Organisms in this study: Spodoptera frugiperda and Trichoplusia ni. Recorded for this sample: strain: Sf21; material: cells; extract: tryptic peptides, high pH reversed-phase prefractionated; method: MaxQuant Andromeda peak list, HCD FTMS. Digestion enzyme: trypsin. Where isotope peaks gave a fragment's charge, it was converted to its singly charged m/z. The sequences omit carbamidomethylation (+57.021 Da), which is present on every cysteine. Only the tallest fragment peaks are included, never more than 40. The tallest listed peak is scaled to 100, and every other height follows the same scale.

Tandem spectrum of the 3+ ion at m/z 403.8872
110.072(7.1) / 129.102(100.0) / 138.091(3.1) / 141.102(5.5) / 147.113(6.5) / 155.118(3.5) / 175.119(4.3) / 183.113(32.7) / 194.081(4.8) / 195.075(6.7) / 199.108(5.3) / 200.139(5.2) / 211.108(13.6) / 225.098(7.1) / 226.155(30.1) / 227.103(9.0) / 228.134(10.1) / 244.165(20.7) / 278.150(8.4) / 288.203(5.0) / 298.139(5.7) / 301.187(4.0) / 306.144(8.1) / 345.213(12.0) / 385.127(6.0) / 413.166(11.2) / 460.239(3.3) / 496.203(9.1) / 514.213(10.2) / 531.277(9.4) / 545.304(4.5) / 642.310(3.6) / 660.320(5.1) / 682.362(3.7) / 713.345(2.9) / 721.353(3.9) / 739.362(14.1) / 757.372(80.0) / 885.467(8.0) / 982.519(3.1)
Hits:
1. LNPKPEADTPK (99%)
Modifications: none | Calculated mass: 1208.6401 Da | Explained intensity: 71% | Source protein: Intermembrane lipid transfer protein Vps13 (LOC118268319, A0A9R0EA62)
Peak identities:
110.072(7.1) [?] / 129.102(100.0) [y1-H2O] / 138.091(3.1) [?] / 141.102(5.5) [?] / 147.113(6.5) [y1] / 155.118(3.5) [?] / 175.119(4.3) [?] / 183.113(32.7) [?] / 194.081(4.8) [?] / 195.075(6.7) [?] / 199.108(5.3) [?] / 200.139(5.2) [a2] / 211.108(13.6) [b2-NH3] / 225.098(7.1) [?] / 226.155(30.1) [y2-H2O] / 227.103(9.0) [?] / 228.134(10.1) [b2] / 244.165(20.7) [y2] / 278.150(8.4) [?] / 288.203(5.0) [?] / 298.139(5.7) [int. PEA] / 301.187(4.0) [?] / 306.144(8.1) [?] / 345.213(12.0) [y3] / 385.127(6.0) [?] / 413.166(11.2) [int. PEAD] / 460.239(3.3) [y4] / 496.203(9.1) [?] / 514.213(10.2) [int. PEADT] / 531.277(9.4) [y5] / 545.304(4.5) [?] / 642.310(3.6) [y6-H2O] / 660.320(5.1) [y6] / 682.362(3.7) [?] / 713.345(2.9) [?] / 721.353(3.9) [?] / 739.362(14.1) [y7-H2O] / 757.372(80.0) [y7] / 885.467(8.0) [y8] / 982.519(3.1) [y9]